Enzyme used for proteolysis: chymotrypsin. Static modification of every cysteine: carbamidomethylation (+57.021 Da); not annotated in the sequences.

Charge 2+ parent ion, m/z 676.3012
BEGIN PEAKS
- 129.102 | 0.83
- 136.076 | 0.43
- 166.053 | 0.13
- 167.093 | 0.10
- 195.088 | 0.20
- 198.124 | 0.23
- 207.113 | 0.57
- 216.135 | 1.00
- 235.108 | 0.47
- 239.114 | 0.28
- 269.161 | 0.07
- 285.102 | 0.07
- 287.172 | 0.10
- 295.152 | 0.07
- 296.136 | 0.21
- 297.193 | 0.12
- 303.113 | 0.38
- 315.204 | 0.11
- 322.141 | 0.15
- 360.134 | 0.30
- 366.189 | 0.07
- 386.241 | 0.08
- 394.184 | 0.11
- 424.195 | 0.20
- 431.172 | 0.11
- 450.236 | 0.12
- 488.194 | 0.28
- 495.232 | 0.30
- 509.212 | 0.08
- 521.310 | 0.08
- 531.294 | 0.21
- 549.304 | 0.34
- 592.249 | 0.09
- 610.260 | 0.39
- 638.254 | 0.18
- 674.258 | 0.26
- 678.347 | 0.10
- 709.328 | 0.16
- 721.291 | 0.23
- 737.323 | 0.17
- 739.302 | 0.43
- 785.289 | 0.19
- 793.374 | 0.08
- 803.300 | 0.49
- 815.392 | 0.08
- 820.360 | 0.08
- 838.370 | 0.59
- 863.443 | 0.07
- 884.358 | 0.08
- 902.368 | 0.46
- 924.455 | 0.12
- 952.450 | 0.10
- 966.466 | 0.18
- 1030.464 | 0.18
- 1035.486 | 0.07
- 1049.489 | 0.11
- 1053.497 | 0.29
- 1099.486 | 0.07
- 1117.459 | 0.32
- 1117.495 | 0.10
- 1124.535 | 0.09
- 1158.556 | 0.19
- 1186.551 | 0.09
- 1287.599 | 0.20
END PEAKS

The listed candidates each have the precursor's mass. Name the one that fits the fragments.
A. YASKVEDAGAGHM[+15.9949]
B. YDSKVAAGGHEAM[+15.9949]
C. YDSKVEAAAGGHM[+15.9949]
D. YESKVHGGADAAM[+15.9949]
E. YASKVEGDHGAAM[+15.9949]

Pick A, YASKVEDAGAGHM[+15.9949].

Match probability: 99%
Peak labels: 136.076 = Y immonium, 166.053 = y1, 167.093 = int GH-CO, 195.088 = int GH, 198.124 = int SK-H2O, 207.113 = a2, 216.135 = int SK, 235.108 = b2, 239.114 = y2-CH4SO, 269.161 = int ASK-H2O, 285.102 = y2-H2O, 287.172 = int ASK, 296.136 = y3-CH4SO, 297.193 = int SKV-H2O, 303.113 = y2, 315.204 = int SKV, 322.141 = b3, 360.134 = y3, 386.241 = int ASKV, 424.195 = b8-NH3++, 431.172 = y4, 450.236 = b4, 488.194 = y5, 495.232 = y6-CH4SO, 521.310 = a5, 531.294 = b5-H2O, 549.304 = b5, 610.260 = y7-CH4SO, 674.258 = y7, 678.347 = b6, 739.302 = y8-CH4SO, 785.289 = y8-H2O, 793.374 = b7, 803.300 = y8, 838.370 = y9-CH4SO, 884.358 = y9-H2O, 902.368 = y9, 966.466 = y10-CH4SO, 1030.464 = y10, 1049.489 = b11, 1053.497 = y11-CH4SO, 1099.486 = y11-H2O, 1117.495 = y11, 1124.535 = y12-CH4SO, 1158.556 = a12, 1186.551 = b12